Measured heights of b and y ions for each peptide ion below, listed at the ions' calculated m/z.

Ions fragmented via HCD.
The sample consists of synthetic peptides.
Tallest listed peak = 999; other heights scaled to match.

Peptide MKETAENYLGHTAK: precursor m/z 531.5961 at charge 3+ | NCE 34
147.113 = 449 y1,
218.150 = 163 y2,
257.143 = 93 y5++,
260.143 = 110 b2,
313.685 = 62 y6++,
319.198 = 290 y3,
389.185 = 104 b3,
456.257 = 156 y4,
513.278 = 999 y5,
552.278 = 86 y10++,
561.270 = 83 b5,
602.801 = 82 y11++,
626.362 = 774 y6,
690.313 = 105 b6,
731.370 = 92 y13++,
789.425 = 245 y7,
804.356 = 226 b7,
903.468 = 181 y8,
967.419 = 150 b8,
1032.511 = 92 y9,
1103.548 = 89 y10

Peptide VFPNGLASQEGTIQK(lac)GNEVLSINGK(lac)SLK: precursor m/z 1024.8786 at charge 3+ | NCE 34
147.113 = 158 y1,
247.144 = 66 b2,
260.197 = 101 y2,
347.229 = 388 y3,
515.261 = 29 b5,
547.345 = 120 y4,
604.366 = 380 y5,
628.345 = 126 b6,
699.382 = 89 b7,
718.409 = 617 y6,
831.493 = 308 y7,
914.473 = 59 b9,
918.525 = 999 y8,
1031.609 = 880 y9,
1043.516 = 57 b10,
1100.537 = 38 b11,
1130.678 = 335 y10,
1201.585 = 38 b12,
1259.721 = 166 y11,
1314.669 = 49 b13,
1373.763 = 70 y12,
1413.746 = 92 y26++,
1430.785 = 313 y13,
1442.727 = 64 b14,
1630.901 = 98 y14

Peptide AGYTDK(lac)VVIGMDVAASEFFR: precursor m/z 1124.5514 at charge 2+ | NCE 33
175.119 = 321 y1,
469.256 = 114 y3,
508.204 = 106 b5,
708.320 = 125 b6,
756.367 = 102 y6,
807.388 = 161 b7,
827.405 = 188 y7,
926.473 = 395 y8,
928.467 = 91 y16++,
1041.500 = 115 y9,
1060.522 = 120 y18++,
1172.541 = 229 y10,
1229.562 = 999 y11,
1342.646 = 684 y12,
1441.714 = 739 y13,
1540.783 = 270 y14

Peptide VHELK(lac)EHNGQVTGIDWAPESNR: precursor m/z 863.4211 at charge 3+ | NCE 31
119.071 = 4 b2++,
175.119 = 81 y1,
237.135 = 951 b2,
240.134 = 33 b4++,
289.162 = 38 y2,
301.648 = 96 y5++,
340.192 = 2 b5++,
366.177 = 363 b3,
376.194 = 193 y3,
473.243 = 84 b7++,
479.261 = 75 b4,
505.237 = 55 y4,
530.265 = 107 b8++,
544.262 = 6 y9++,
558.775 = 60 b9++,
572.773 = 11 y10++,
602.289 = 999 y5,
622.805 = 742 b10++,
623.297 = 470 y11++,
672.339 = 270 b11++,
672.831 = 164 y12++,
673.326 = 629 y6,
679.377 = 118 b5,
722.863 = 111 b12++,
751.373 = 213 b13++,
765.371 = 10 y14++,
807.915 = 100 b14++,
808.420 = 131 b6,
859.406 = 492 y7,
865.429 = 188 b15++,
890.922 = 49 y16++,
945.479 = 74 b7,
955.443 = 12 y17++,
958.469 = 40 b16++,
974.433 = 515 y8,
993.987 = 25 b17++,
1042.513 = 11 b18++,
1055.501 = 15 y18++,
1059.522 = 24 b8,
1087.517 = 93 y9,
1112.043 = 58 y19++,
1116.543 = 24 b9,
1144.538 = 388 y10,
1150.551 = 35 b20++,
1176.564 = 127 y20++,
1244.602 = 130 b10,
1245.094 = 10 y21++,
1245.586 = 477 y11,
1343.670 = 65 b11,
1344.654 = 121 y12,
1444.718 = 10 b12,
1472.713 = 27 y13,
1501.739 = 30 b13,
1529.734 = 70 y14,
1643.777 = 27 y15,
1729.850 = 19 b15,
1780.836 = 6 y16

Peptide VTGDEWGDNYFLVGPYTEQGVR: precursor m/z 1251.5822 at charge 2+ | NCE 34
175.119 = 126 y1,
201.123 = 36 b2,
331.209 = 30 y3,
459.267 = 78 y4,
588.310 = 52 y5,
949.474 = 171 y8,
1006.495 = 999 y9,
1105.564 = 281 y10,
1137.448 = 51 b10,
1218.648 = 294 y11,
1365.716 = 214 y12,
1528.779 = 57 y13,
1814.871 = 93 y16

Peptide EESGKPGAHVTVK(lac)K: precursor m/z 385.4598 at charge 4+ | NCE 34
147.113 = 198 y1,
259.092 = 27 b2,
266.124 = 121 b5++,
336.866 = 107 y9+++,
347.229 = 999 y2,
392.240 = 228 y6++,
427.582 = 92 y12+++,
427.758 = 113 y7++,
446.297 = 293 y3,
456.269 = 275 y8++,
504.795 = 910 y9++,
547.345 = 734 y4,
646.413 = 383 y5,
783.472 = 97 y6,
854.509 = 43 y7,
911.531 = 104 y8,
1008.584 = 55 y9

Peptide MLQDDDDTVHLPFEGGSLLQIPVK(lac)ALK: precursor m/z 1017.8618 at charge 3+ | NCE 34
147.113 = 124 y1,
245.132 = 176 b2,
260.197 = 43 y2,
331.234 = 100 y3,
373.190 = 62 b3,
531.350 = 168 y4,
727.471 = 999 y6,
840.555 = 318 y7,
968.614 = 222 y8,
1081.698 = 220 y9,
1283.557 = 110 b11,
1769.021 = 70 y16

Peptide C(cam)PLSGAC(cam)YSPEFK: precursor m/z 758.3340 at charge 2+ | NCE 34
147.113 = 193 y1,
258.091 = 183 b2,
294.181 = 495 y2,
371.175 = 999 b3,
423.224 = 52 y3,
458.207 = 110 b4,
520.277 = 907 y4,
586.265 = 64 b6,
607.309 = 293 y5,
746.296 = 47 b7,
770.372 = 171 y6,
930.403 = 203 y7,
1001.440 = 84 y8,
1058.461 = 487 y9,
1145.493 = 764 y10,
1222.487 = 44 b11,
1258.577 = 269 y11,
1355.630 = 51 y12

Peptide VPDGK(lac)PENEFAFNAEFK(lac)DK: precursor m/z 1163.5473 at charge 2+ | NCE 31
147.113 = 248 y1,
197.128 = 194 b2,
262.140 = 392 y2,
312.155 = 209 b3,
462.256 = 592 y3,
519.741 = 60 b9++,
569.293 = 999 b5,
571.280 = 177 y9++,
609.324 = 229 y4,
628.793 = 28 b11++,
666.346 = 234 b6,
738.367 = 110 y5,
759.349 = 91 b13++,
766.357 = 34 y12++,
794.868 = 56 b14++,
809.404 = 214 y6,
859.389 = 30 b15++,
879.404 = 74 y14++,
909.431 = 126 b8,
923.447 = 215 y7,
1038.474 = 255 b9,
1070.515 = 213 y8,
1114.013 = 42 y18++,
1141.552 = 375 y9,
1185.542 = 81 b10,
1256.579 = 87 b11,
1288.621 = 123 y10,
1403.648 = 7 b12,
1417.663 = 106 y11,
1531.706 = 82 y12,
1588.728 = 67 b14,
1660.749 = 34 y13,
1757.802 = 389 y14,
1864.839 = 16 b16

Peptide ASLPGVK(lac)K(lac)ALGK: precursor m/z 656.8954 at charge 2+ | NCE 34
147.113 = 49 y1,
159.076 = 41 b2,
204.134 = 150 y2,
272.160 = 16 b3,
317.218 = 51 y3,
363.213 = 6 b7++,
388.255 = 64 y4,
426.235 = 5 b5,
444.282 = 9 y7++,
521.319 = 999 y9++,
525.303 = 11 b6,
577.861 = 49 y10++,
588.372 = 83 y5,
725.419 = 134 b7,
788.488 = 133 y6,
887.556 = 46 y7,
944.578 = 168 y8,
996.572 = 7 b9,
1041.630 = 497 y9,
1154.714 = 9 y10

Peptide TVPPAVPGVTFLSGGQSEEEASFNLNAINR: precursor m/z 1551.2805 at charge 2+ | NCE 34
175.119 = 205 y1,
201.123 = 164 b2,
289.162 = 167 y2,
298.176 = 66 b3,
402.246 = 121 y3,
466.266 = 270 b5,
473.283 = 134 y4,
565.334 = 344 b6,
587.326 = 235 y5,
700.410 = 188 y6,
719.409 = 145 b8,
814.453 = 185 y7,
818.477 = 61 b9,
961.521 = 150 y8,
1048.553 = 287 y9,
1066.593 = 91 b11,
1119.591 = 250 y10,
1248.633 = 160 y11,
1269.117 = 216 y24++,
1318.651 = 62 y25++,
1377.676 = 181 y12,
1402.696 = 54 y27++,
1451.223 = 999 y28++,
1506.718 = 101 y13,
1593.750 = 134 y14,
1778.830 = 79 y16,
1835.852 = 129 y17,
1922.884 = 243 y18

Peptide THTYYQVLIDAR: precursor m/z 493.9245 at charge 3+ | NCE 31
175.119 = 122 y1,
181.095 = 34 y3++,
237.637 = 30 y4++,
239.114 = 186 b2,
246.156 = 999 y2,
294.179 = 69 y5++,
333.648 = 24 b5++,
340.162 = 128 b3,
361.183 = 286 y3,
397.677 = 55 b6++,
447.211 = 4 b7++,
474.267 = 566 y4,
503.225 = 211 b4,
587.351 = 637 y5,
653.327 = 11 b11++,
666.288 = 260 b5,
686.420 = 256 y6,
794.347 = 306 b6,
814.478 = 11 y7,
893.415 = 163 b7,
1006.499 = 8 b8

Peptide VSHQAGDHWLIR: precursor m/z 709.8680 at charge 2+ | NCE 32
175.119 = 999 y1,
187.108 = 45 b2,
288.203 = 103 y2,
324.167 = 427 b3,
348.159 = 3 b7++,
401.287 = 113 y3,
452.225 = 202 b4,
484.259 = 90 y8++,
509.728 = 14 b9++,
523.262 = 168 b5,
548.288 = 57 y9++,
587.366 = 70 y4,
616.818 = 665 y10++,
660.334 = 266 y11++,
695.311 = 85 b7,
724.425 = 549 y5,
832.370 = 30 b8,
839.452 = 52 y6,
896.474 = 455 y7,
967.511 = 804 y8,
1018.449 = 44 b9,
1095.569 = 496 y9,
1131.533 = 20 b10,
1319.660 = 9 y11